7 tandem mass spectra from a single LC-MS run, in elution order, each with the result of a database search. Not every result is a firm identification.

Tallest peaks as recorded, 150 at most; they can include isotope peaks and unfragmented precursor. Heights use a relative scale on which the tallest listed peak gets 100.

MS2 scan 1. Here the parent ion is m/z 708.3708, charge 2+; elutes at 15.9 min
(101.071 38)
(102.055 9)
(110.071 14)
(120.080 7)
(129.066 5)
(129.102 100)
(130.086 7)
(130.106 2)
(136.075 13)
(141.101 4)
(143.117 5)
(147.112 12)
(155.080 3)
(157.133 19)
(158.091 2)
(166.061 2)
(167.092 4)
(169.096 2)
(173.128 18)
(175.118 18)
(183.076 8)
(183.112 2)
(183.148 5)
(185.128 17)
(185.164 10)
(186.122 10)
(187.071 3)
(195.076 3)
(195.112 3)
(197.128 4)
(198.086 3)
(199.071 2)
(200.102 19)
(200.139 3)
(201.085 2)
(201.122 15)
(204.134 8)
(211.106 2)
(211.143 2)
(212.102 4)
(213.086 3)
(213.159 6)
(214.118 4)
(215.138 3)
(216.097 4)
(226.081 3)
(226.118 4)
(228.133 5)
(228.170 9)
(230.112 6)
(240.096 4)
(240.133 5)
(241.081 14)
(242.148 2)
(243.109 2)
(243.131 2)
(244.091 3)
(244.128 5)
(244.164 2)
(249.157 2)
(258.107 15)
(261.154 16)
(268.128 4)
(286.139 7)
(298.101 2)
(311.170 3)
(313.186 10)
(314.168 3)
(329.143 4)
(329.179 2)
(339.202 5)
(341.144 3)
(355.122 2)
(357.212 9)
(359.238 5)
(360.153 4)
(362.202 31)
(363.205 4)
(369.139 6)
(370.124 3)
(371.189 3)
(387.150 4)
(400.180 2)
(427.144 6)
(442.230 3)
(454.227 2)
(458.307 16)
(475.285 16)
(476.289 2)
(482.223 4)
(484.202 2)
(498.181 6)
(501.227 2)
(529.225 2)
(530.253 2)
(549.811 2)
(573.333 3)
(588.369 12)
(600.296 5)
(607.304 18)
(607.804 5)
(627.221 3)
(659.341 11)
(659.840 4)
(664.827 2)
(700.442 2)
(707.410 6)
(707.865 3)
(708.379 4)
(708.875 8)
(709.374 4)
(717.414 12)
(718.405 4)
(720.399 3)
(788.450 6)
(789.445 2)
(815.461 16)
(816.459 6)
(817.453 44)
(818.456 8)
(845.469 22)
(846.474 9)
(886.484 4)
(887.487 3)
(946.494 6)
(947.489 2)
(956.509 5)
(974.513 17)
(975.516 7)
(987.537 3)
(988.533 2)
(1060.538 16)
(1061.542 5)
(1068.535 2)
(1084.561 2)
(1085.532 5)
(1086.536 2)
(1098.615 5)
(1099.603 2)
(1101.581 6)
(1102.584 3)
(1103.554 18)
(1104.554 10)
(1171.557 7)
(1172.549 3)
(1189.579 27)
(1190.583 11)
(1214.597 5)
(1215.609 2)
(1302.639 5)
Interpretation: IAQEEGAELLTGGK (0.99)
Calculated monoisotopic mass: 1414.7304 Da; Observed mass: 1414.727 Da; Order taken from the database: none
Assignments: [(147.112, "y1"), (204.134, "y2"), (261.154, "y3"), (362.202, "y4"), (475.285, "y5"), (588.369, "y6"), (717.414, "y7"), (788.450, "y8"), (845.469, "y9"), (974.513, "y10"), (1103.554, "y11"), (1302.639, "y13"), (185.128, "b2"), (313.186, "b3"), (442.230, "b4"), (129.102, "y1-H2O"), (130.086, "y1-NH3"), (186.122, "y2-H2O"), (244.128, "y3-NH3"), (956.509, "y10-H2O"), (607.304, "y12-H2O^2+"), (157.133, "a2"), (198.086, "int. TGG-H2O"), (216.097, "int. TGG"), (240.096, "int. EGA-H2O"), (258.107, "int. EGA"), (314.168, "int. AEL"), (329.143, "int. AQE"), (329.179, "int. LTGG"), (369.139, "int. QEE-H2O"), (371.189, "int. GAEL"), (387.150, "int. QEE"), (101.071, "imm(Q)"), (102.055, "imm(E)"), (130.106, "y1-H2O M+1"), (363.205, "y4 M+1"), (476.289, "y5 M+1"), (607.804, "y12-H2O^2+ M+1"), (846.474, "y9 M+1"), (975.516, "y10 M+1"), (1104.554, "y11 M+1")]

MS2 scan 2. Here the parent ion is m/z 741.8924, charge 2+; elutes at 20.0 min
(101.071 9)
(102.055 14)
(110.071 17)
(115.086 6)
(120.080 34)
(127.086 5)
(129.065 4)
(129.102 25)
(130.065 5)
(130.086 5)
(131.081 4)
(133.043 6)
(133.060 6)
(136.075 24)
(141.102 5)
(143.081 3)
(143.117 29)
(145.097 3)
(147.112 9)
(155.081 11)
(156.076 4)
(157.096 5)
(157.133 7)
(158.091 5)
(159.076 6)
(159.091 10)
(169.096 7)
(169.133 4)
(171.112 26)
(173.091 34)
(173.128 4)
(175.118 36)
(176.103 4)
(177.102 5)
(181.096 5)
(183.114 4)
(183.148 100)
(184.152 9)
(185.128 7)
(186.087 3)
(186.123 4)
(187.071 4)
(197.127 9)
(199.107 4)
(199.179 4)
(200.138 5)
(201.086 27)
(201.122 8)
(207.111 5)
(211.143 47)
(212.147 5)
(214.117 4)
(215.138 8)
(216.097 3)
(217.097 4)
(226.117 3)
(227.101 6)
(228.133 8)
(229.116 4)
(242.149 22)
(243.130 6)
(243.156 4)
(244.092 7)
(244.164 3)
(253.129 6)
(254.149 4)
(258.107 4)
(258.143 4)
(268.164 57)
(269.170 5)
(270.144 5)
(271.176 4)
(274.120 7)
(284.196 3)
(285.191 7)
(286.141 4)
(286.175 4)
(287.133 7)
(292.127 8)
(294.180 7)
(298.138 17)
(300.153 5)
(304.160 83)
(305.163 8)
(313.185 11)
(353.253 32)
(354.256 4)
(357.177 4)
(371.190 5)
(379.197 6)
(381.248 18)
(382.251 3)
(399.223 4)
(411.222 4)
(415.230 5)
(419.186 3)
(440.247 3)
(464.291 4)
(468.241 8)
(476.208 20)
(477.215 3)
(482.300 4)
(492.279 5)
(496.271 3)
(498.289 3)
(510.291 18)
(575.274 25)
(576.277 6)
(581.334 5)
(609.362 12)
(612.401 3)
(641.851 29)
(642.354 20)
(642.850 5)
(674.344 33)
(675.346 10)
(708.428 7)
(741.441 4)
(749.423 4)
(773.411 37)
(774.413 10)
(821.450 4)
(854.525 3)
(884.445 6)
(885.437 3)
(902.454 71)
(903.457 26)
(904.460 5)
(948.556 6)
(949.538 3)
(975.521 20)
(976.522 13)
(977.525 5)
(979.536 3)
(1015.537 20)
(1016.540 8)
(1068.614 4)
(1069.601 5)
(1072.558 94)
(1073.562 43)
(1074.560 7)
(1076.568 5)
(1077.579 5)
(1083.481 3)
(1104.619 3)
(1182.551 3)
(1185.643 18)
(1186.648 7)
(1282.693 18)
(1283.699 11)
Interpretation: AEPLGIEVVVGDER (0.99)
Calculated monoisotopic mass: 1481.7726 Da; Observed mass: 1481.770 Da; Order taken from the database: A1-E2
Assignments: [(175.118, "y1"), (304.160, "y2"), (419.186, "y3"), (476.208, "y4"), (575.274, "y5"), (674.344, "y6"), (773.411, "y7"), (902.454, "y8"), (1015.537, "y9"), (1072.558, "y10"), (1185.643, "y11"), (1282.693, "y12"), (641.851, "y12^2+"), (201.086, "b2"), (298.138, "b3"), (411.222, "b4"), (468.241, "b5"), (158.091, "y1-NH3"), (287.133, "y2-NH3"), (884.445, "y8-H2O"), (173.091, "a2"), (270.144, "a3"), (440.247, "a5"), (129.102, "int. VG-CO"), (143.117, "int. LG-CO"), (157.096, "int. VG"), (171.112, "int. LG"), (183.148, "int. PL-CO"), (199.107, "int. EP-CO"), (201.122, "int. EV-CO"), (211.143, "int. PL"), (227.101, "int. EP"), (229.116, "int. EV"), (268.164, "int. PLG"), (284.196, "int. LGI"), (300.153, "int. GIE"), (371.190, "int. VVGD"), (381.248, "int. PLGI"), (399.223, "int. GIEV"), (510.291, "int. PLGIE"), (609.362, "int. PLGIEV"), (102.055, "imm(E)"), (184.152, "int. PL-CO M+1"), (212.147, "int. PL M+1"), (269.170, "int. PLG M+1"), (305.163, "y2 M+1"), (382.251, "int. PLGI M+1"), (477.215, "y4 M+1"), (576.277, "y5 M+1"), (642.354, "y12^2+ M+1"), (642.850, "y12^2+ M+2"), (675.346, "y6 M+1"), (774.413, "y7 M+1"), (903.457, "y8 M+1"), (904.460, "y8 M+2"), (1016.540, "y9 M+1"), (1073.562, "y10 M+1"), (1074.560, "y10 M+2"), (1186.648, "y11 M+1"), (1283.699, "y12 M+1")]

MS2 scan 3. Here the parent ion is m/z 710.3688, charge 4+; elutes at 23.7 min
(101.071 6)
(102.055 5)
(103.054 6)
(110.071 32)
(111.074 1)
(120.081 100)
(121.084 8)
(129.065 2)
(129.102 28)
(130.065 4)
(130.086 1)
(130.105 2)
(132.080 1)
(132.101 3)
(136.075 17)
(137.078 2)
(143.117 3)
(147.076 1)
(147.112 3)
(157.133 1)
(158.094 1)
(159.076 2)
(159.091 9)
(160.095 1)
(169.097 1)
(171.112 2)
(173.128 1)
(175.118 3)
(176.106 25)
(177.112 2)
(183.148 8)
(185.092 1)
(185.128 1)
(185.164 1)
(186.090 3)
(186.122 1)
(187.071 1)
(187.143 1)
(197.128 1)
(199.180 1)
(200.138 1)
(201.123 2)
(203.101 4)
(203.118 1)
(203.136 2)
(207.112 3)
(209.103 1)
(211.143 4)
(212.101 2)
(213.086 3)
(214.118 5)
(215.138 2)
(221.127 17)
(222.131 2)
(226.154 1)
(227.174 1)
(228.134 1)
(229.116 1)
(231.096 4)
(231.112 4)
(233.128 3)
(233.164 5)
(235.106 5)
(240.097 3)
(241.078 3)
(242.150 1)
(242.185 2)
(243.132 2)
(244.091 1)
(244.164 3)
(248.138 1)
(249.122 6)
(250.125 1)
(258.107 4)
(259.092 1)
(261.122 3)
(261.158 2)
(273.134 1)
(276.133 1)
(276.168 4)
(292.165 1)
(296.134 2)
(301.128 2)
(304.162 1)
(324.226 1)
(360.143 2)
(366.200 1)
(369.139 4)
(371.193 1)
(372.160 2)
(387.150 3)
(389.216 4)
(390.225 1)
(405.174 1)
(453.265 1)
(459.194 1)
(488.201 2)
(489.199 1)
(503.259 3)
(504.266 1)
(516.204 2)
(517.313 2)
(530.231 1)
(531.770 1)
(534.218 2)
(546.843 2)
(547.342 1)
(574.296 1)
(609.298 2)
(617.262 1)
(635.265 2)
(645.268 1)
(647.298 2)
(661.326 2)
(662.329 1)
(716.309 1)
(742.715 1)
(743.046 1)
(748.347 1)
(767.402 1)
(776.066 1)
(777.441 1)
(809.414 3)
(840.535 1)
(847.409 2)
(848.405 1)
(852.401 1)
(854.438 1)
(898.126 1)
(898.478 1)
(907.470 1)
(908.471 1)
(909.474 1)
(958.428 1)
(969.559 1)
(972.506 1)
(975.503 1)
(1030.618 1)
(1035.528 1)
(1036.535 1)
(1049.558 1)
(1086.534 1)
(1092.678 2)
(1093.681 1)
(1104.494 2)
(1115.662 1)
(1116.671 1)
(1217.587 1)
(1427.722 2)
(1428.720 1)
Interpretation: FTEEQFIKPYKPILEQWSAHYAL (0.50); FTEEQFIKPYKPLLEQWSAHYAL (0.50)
These differ only by I and L, which have the same mass.
Observed mass: 2837.446 Da
Assignments for the first candidate: [(132.101, "y1"), (203.136, "y2"), (366.200, "y3"), (503.259, "y4"), (574.296, "y5"), (661.326, "y6"), (847.409, "y7"), (1217.587, "y10"), (609.298, "y10^2+"), (1427.722, "y12"), (908.471, "y15^2+"), (249.122, "b2"), (635.265, "b5"), (185.128, "y2-H2O"), (958.428, "y8-NH3"), (231.112, "b2-H2O"), (221.127, "a2"), (159.076, "int. SA"), (183.148, "int. PI-CO"), (199.180, "int. IL-CO"), (203.101, "int. TE-CO"), (207.112, "int. YA-CO"), (209.103, "int. AH"), (211.143, "int. PI"), (213.086, "int. TE-H2O"), (215.138, "int. LE-CO"), (226.154, "int. KP"), (227.174, "int. IL"), (231.096, "int. TE"), (233.128, "int. PY-CO"), (233.164, "int. FI-CO"), (235.106, "int. YA"), (240.097, "int. EQ-H2O"), (241.078, "int. EE-H2O"), (242.185, "int. IK"), (243.132, "int. LE"), (248.138, "int. QF-CO"), (258.107, "int. EQ"), (259.092, "int. EE"), (261.122, "int. PY"), (261.158, "int. FI"), (273.134, "int. HY-CO"), (276.133, "int. QF"), (292.165, "int. YK"), (296.134, "int. SAH"), (301.128, "int. HY"), (324.226, "int. PIL"), (369.139, "int. EEQ-H2O"), (371.193, "int. LEQ"), (387.150, "int. EEQ"), (389.216, "int. QFI"), (405.174, "int. EQF"), (453.265, "int. PILE"), (459.194, "int. SAHY"), (517.313, "int. QFIK"), (534.218, "int. EEQF"), (767.402, "int. PILEQW"), (101.071, "imm(Q)"), (102.055, "imm(E)"), (110.071, "imm(H)"), (120.081, "imm(F)"), (136.075, "imm(Y)"), (159.091, "imm(W)"), (111.074, "imm(H) M+1"), (121.084, "imm(F) M+1"), (137.078, "imm(Y) M+1"), (160.095, "imm(W) M+1"), (222.131, "a2 M+1"), (250.125, "b2 M+1"), (504.266, "y4 M+1"), (662.329, "y6 M+1"), (848.405, "y7 M+1"), (1428.720, "y12 M+1")]

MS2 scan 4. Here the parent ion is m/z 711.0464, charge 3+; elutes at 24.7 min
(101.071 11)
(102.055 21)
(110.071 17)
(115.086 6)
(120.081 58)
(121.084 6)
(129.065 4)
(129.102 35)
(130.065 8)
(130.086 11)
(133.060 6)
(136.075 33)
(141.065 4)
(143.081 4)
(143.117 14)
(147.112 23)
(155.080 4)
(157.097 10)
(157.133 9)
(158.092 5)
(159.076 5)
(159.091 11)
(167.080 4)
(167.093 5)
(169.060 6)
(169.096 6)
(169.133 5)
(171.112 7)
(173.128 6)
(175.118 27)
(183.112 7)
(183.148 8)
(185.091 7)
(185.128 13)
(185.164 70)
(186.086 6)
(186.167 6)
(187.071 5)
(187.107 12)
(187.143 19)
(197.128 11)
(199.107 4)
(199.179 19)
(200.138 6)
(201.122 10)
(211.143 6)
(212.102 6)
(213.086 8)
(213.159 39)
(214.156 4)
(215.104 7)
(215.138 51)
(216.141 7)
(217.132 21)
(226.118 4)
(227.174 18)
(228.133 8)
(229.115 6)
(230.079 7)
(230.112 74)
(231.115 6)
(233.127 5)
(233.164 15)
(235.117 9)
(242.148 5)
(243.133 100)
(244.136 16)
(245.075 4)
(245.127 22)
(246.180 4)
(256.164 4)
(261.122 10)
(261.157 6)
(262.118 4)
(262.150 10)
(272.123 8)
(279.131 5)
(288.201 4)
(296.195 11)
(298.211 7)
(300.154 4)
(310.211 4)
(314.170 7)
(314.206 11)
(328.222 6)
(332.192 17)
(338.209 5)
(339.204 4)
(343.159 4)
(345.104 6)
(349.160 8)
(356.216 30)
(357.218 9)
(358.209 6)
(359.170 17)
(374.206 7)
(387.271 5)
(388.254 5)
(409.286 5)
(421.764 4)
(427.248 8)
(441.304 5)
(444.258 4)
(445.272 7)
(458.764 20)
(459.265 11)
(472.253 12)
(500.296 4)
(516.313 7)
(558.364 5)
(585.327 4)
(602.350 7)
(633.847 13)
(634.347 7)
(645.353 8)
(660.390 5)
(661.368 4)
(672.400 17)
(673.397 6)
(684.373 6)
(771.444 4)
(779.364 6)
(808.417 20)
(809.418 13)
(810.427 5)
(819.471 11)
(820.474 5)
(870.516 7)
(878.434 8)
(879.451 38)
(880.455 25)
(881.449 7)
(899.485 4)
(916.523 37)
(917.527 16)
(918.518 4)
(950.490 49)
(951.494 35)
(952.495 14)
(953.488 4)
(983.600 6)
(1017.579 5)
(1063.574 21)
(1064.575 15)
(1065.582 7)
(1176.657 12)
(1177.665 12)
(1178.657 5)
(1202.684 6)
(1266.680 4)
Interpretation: LVTLLNDDETTPFNLIGQK (0.99)
Calculated monoisotopic mass: 2130.1208 Da; Observed mass: 2130.117 Da; Order taken from the database: L1-V2, L4-T10, G17-Q18
Assignments: [(147.112, "y1"), (332.192, "y3"), (445.272, "y4"), (558.364, "y5"), (672.400, "y6"), (819.471, "y7"), (916.523, "y8"), (458.764, "y8^2+"), (1017.579, "y9"), (213.159, "b2"), (314.206, "b3"), (129.102, "y1-H2O"), (130.086, "y1-NH3"), (899.485, "y8-NH3"), (296.195, "b3-H2O"), (185.164, "a2"), (300.154, "int. TTP"), (310.211, "int. TLL-H2O"), (328.222, "int. TLL"), (343.159, "int. LND"), (345.104, "int. NDD"), (359.170, "int. PFN"), (472.253, "int. PFNL"), (101.071, "imm(Q)"), (102.055, "imm(E)"), (120.081, "imm(F)"), (121.084, "imm(F) M+1"), (186.167, "a2 M+1"), (459.265, "y8^2+ M+1"), (673.397, "y6 M+1"), (820.474, "y7 M+1"), (917.527, "y8 M+1")]

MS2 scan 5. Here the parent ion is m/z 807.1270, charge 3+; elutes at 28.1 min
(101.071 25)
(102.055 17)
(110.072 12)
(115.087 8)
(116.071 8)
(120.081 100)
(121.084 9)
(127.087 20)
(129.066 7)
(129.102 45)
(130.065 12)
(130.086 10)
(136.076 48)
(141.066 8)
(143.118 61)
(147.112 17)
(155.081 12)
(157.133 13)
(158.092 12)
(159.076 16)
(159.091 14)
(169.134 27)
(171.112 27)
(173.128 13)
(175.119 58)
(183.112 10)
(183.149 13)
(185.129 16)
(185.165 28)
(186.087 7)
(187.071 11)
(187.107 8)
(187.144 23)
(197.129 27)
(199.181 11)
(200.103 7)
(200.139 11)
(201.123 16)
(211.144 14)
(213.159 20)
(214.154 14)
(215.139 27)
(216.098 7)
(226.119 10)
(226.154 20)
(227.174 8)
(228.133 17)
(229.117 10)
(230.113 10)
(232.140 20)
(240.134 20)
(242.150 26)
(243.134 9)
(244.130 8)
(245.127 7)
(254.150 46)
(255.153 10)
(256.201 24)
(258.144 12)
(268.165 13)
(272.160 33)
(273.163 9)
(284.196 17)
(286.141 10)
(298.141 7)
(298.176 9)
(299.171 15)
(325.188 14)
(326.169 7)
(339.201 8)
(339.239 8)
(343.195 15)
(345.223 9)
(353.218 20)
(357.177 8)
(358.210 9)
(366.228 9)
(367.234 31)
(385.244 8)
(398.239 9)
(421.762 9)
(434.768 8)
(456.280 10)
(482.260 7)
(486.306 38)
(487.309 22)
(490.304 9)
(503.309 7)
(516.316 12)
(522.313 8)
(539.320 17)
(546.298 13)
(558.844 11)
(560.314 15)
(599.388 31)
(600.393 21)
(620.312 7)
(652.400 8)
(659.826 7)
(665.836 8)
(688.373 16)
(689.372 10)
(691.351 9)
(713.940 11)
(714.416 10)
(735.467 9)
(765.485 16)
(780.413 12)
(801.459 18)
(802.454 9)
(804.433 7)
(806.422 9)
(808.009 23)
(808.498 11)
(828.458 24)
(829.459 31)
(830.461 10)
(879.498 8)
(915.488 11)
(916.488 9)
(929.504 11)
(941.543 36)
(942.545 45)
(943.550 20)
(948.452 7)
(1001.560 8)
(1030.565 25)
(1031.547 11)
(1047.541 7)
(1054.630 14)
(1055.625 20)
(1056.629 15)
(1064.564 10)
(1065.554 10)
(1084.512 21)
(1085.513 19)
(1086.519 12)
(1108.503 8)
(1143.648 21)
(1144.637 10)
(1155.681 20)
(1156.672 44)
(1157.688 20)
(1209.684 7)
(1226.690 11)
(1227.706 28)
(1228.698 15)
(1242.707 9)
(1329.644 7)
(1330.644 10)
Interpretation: QIGVPGLVDANIVLTQLQSQIGR (0.98)
Calculated monoisotopic mass: 2418.3595 Da; Observed mass: 2418.359 Da; Order taken from the database: Q1-I2, P5-V8, A10-N11, S19-Q20
Assignments: [(175.119, "y1"), (232.140, "y2"), (345.223, "y3"), (560.314, "y5"), (688.373, "y6"), (801.459, "y7"), (929.504, "y8"), (1030.565, "y9"), (1143.648, "y10"), (1242.707, "y11"), (828.458, "y15^2+"), (242.150, "b2"), (299.171, "b3"), (398.239, "b4"), (879.498, "b9"), (1064.564, "b11"), (158.092, "y1-NH3"), (1047.541, "b11-NH3"), (101.071, "a1"), (214.154, "a2"), (689.372, "y6 M+1")]

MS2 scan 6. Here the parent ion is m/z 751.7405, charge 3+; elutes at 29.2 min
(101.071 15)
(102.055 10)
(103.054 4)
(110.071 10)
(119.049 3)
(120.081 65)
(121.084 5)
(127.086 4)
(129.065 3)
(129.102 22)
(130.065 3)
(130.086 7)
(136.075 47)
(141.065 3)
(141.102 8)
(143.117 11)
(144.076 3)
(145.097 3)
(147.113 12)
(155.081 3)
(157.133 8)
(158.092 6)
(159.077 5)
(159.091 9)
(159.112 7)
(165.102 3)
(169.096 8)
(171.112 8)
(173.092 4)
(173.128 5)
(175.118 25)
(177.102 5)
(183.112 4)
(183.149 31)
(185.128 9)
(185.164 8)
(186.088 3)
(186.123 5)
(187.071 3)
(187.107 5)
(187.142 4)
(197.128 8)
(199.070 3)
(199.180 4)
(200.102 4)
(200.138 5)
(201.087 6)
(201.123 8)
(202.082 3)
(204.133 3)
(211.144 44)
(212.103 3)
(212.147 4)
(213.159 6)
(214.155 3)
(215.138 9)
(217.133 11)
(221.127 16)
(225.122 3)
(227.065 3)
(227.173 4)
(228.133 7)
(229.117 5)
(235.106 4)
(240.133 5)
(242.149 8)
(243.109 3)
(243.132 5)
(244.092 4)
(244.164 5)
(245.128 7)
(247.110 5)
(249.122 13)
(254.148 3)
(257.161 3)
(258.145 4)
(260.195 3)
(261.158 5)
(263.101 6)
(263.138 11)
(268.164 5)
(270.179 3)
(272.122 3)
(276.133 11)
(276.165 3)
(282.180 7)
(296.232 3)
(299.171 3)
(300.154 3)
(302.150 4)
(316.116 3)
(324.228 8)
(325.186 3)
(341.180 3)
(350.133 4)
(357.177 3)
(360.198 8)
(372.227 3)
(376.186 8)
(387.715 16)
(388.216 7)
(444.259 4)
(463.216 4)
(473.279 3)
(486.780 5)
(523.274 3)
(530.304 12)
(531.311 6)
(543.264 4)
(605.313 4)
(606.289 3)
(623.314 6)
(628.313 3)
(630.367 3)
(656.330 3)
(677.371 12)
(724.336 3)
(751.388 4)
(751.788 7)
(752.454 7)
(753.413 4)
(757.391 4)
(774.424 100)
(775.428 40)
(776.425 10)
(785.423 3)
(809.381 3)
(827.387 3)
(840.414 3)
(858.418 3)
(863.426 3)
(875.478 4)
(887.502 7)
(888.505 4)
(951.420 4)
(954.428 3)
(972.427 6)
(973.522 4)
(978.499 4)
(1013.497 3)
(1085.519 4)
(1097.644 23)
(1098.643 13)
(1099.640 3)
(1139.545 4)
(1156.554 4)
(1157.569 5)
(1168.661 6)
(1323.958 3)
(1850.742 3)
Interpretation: TFFQVSDFIAPLIPFGLGAGR (0.99)
Calculated monoisotopic mass: 2252.1994 Da; Observed mass: 2252.200 Da; Order taken from the database: T1-F2, F3-V5, S6-F8, P11-L12, G18-G20
Assignments: [(175.118, "y1"), (360.198, "y4"), (473.279, "y5"), (530.304, "y6"), (677.371, "y7"), (774.424, "y8"), (387.715, "y8^2+"), (887.502, "y9"), (444.259, "y9^2+"), (1097.644, "y11"), (1168.661, "y12"), (249.122, "b2"), (623.314, "b5"), (972.427, "b8"), (1085.519, "b9"), (1156.554, "b10"), (158.092, "y1-NH3"), (757.391, "y8-NH3"), (605.313, "b5-H2O"), (606.289, "b5-NH3"), (954.428, "b8-H2O"), (1139.545, "b10-NH3"), (221.127, "a2"), (186.088, "int. GAG"), (228.133, "int. GLG"), (242.149, "int. LGA"), (282.180, "int. IAP"), (299.171, "int. GLGA"), (302.150, "int. PFG"), (324.228, "int. PLI"), (350.133, "int. SDF"), (376.186, "int. DFI"), (463.216, "int. SDFI"), (101.071, "imm(Q)"), (120.081, "imm(F)"), (121.084, "imm(F) M+1"), (388.216, "y8^2+ M+1"), (531.311, "y6 M+1"), (775.428, "y8 M+1"), (776.425, "y8 M+2"), (888.505, "y9 M+1"), (1098.643, "y11 M+1"), (1099.640, "y11 M+2")]

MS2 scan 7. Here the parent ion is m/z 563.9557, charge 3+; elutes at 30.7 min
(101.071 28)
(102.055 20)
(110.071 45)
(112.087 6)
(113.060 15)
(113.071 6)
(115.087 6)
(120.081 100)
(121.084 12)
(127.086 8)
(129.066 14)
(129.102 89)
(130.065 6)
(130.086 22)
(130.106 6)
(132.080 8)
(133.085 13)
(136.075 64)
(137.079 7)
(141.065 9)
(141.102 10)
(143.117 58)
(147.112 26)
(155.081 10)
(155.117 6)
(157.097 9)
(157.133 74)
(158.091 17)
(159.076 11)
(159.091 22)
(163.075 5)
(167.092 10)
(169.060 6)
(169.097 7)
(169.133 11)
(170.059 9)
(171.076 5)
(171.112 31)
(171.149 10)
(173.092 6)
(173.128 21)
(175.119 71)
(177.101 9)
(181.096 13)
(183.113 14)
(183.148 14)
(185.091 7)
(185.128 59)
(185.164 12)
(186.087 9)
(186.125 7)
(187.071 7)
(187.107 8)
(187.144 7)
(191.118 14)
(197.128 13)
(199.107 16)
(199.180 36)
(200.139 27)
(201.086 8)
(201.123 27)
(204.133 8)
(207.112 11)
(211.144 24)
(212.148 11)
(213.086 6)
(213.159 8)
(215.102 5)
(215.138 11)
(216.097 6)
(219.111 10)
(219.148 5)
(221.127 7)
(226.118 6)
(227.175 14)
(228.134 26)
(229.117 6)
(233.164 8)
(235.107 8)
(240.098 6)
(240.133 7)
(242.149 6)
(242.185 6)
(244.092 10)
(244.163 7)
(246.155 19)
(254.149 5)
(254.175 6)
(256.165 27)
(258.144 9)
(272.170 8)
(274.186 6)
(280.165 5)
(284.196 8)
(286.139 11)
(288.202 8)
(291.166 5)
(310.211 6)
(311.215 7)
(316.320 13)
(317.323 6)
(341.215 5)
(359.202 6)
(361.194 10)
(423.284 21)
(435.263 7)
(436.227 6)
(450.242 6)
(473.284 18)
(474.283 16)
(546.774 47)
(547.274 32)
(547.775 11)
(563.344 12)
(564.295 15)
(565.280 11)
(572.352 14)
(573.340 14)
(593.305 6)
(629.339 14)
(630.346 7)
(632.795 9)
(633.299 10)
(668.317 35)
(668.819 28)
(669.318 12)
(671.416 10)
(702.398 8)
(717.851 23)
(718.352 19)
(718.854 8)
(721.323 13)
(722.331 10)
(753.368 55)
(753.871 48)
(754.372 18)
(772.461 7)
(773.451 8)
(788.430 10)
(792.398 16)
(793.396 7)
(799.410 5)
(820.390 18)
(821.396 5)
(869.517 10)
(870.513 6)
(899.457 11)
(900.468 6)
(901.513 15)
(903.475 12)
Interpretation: ALAVAGDVRDEAFAER (0.90)
Calculated monoisotopic mass: 1688.8482 Da; Observed mass: 1688.845 Da; Order taken from the database: A1-L2, G6-D7, V8-E11, A12-E15
Assignments: [(175.119, "y1"), (593.305, "y5"), (546.774, "y9^2+"), (632.795, "y11^2+"), (668.317, "y12^2+"), (717.851, "y13^2+"), (753.368, "y14^2+"), (185.128, "b2"), (256.165, "b3"), (158.091, "y1-NH3"), (157.133, "a2"), (228.134, "int. VAG"), (242.149, "int. AVA"), (244.092, "int. AGD"), (284.196, "int. LAV"), (102.055, "imm(E)"), (112.087, "imm(R-NH3)"), (120.081, "imm(F)"), (121.084, "imm(F) M+1"), (547.274, "y9^2+ M+1"), (547.775, "y9^2+ M+2"), (633.299, "y11^2+ M+1"), (668.819, "y12^2+ M+1"), (669.318, "y12^2+ M+2"), (718.352, "y13^2+ M+1"), (718.854, "y13^2+ M+2"), (753.871, "y14^2+ M+1"), (754.372, "y14^2+ M+2")]

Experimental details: Peptides were produced with trypsin as the protease. Spectra were acquired by HCD fragmentation; the instrument was Q Exactive HF.